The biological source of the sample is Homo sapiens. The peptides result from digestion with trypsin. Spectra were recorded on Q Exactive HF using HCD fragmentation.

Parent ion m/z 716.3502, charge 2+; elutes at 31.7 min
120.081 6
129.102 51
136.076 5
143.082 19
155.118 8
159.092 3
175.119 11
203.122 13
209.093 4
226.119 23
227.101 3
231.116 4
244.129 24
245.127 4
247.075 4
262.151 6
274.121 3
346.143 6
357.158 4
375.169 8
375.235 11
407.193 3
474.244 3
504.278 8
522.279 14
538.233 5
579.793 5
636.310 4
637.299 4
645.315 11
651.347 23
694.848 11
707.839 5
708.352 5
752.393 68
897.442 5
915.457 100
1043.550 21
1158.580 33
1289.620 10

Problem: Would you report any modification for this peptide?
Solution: Reportable modification: yes; carbamylation on the N-terminus.

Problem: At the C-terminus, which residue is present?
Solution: R = arginine.

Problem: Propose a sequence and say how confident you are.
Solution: (carb)-VMDKYTFELSR
Confidence in the match: fairly confident
Close rivals: none

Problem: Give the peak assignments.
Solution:
- 120.08: imm(F)
- 136.08: imm(Y)
- 143.08: b1
- 175.12: y1
- 244.13: DK internal
- 245.13: y2-NH3
- 247.08: MD internal
- 262.15: y2
- 274.12: b2
- 375.17: MDK internal
- 375.24: y3
- 407.19: DKY internal
- 504.28: y4
- 522.28: y8²⁺
- 538.23: MDKY internal
- 579.79: y9²⁺
- 636.31: y10-H2O²⁺
- 645.32: y10²⁺
- 651.35: y5
- 707.84: precursor-NH3²⁺
- 752.39: y6
- 897.44: y7-H2O
- 915.46: y7
- 1043.55: y8
- 1158.58: y9
- 1289.62: y10

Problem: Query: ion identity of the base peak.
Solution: At m/z 915.457 the ion is y7, which denotes the last 7 residues (YTFELSR), charge 1+.

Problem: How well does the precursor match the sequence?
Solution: The theoretical value, m/z 716.3505, yields a relative error of -0.4 ppm.